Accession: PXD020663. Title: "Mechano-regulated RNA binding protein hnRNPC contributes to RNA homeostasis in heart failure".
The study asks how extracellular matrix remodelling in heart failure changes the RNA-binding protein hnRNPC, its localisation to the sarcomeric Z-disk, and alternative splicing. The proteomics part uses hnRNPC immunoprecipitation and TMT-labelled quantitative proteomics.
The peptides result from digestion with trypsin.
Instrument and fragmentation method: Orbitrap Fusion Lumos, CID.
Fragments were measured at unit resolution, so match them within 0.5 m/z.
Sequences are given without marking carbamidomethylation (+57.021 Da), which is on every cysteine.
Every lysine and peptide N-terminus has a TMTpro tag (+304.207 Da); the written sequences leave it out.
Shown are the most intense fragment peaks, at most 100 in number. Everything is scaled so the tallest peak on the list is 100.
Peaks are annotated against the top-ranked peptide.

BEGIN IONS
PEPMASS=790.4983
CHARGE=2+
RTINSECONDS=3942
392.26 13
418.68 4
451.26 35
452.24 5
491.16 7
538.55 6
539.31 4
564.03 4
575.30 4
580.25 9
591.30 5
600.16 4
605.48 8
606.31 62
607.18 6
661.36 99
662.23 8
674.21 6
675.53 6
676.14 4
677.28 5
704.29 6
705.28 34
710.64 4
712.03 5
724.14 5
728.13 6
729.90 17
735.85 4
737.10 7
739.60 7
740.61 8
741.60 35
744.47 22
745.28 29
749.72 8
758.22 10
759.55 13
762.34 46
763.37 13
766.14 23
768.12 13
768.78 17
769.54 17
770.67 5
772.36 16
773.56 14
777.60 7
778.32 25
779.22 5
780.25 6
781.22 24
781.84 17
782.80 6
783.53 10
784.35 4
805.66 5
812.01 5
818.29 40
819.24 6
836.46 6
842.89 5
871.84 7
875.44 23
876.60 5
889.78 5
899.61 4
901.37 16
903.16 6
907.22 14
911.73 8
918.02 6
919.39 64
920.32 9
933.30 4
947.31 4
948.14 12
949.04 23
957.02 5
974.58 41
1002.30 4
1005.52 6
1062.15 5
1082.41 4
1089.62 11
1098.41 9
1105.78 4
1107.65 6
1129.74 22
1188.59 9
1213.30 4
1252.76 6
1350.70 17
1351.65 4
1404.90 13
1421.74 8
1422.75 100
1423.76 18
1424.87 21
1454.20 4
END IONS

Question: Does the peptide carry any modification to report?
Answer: Nope.

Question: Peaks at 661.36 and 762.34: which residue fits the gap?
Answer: The residue mass of threonine (T) is 101.05, which matches the gap of 100.98.

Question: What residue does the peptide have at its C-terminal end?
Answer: K (lysine).

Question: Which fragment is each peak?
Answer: 451.26 y1 +K, 661.36 y3 +PL, 762.34 y4 +T, 875.44 y5 +I, 974.58 y6 +V, 1089.62 y7 +D, 1188.59 y8 +V, 392.26 b1 +S, 491.16 b2 +V, 606.31 b3 +D, 705.28 b4 +V, 818.29 b5 +I, 919.39 b6 +T, 744.47 y4-H2O, 745.28 y4-NH3, 901.37 b6-H2O, 677.28 a4, 781.22 precursor-H2O++, 452.24 y1 13C, 607.18 b3 13C, 662.23 y3 13C, 763.37 y4 13C, 819.24 b5 13C, 876.60 y5 13C, 920.32 b6 13C

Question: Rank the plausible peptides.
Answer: SVDVITPLK
Certainty: secure, 99%
Could also be: nothing close

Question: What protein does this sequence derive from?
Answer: Titin (TTN, Q8WZ42), residues 2444 to 2452.

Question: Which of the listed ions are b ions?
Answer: b1, b2, b3, b4, b5 and b6.

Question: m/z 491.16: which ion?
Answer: m/z 491.16 is labelled b2, which refers to the first 2 residues (SV), charge 1+.

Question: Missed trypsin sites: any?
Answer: No, none.